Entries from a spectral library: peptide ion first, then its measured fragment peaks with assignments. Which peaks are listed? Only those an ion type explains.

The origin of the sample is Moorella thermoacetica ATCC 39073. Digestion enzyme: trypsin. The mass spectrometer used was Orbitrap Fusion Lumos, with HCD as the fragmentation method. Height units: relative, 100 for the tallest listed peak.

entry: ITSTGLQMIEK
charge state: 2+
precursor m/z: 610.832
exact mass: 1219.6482
mass & intensity & assignment \\
129.1026 & 9 & y1-H2O \\
130.0865 & 5 & y1-NH3 \\
147.1130 & 12 & y1 \\
187.1443 & 57 & a2 \\
197.1284 & 14 & b2-H2O \\
215.1393 & 29 & b2 \\
258.1435 & 9 & y2-H2O \\
276.1559 & 10 & y2 \\
284.1600 & 7 & b3-H2O \\
299.1710 & 5 & internal GLQ \\
373.1918 & 5 & internal LQM \\
389.2401 & 10 & y3 \\
430.2154 & 6 & internal GLQM \\
451.2429 & 5 & y8-H2O++ \\
494.7621 & 5 & y9-H2O++ \\
520.2811 & 17 & y4 \\
630.3292 & 4 & y5-H2O \\
631.3149 & 6 & y5-NH3 \\
648.3392 & 14 & y5 \\
761.4232 & 12 & y6 \\
818.4437 & 44 & y7 \\
919.4921 & 29 & y8 \\
988.5157 & 6 & y9-H2O \\
1006.5251 & 100 & y9 \\
1107.5707 & 46 & y10 \\
Assignment confidence: confident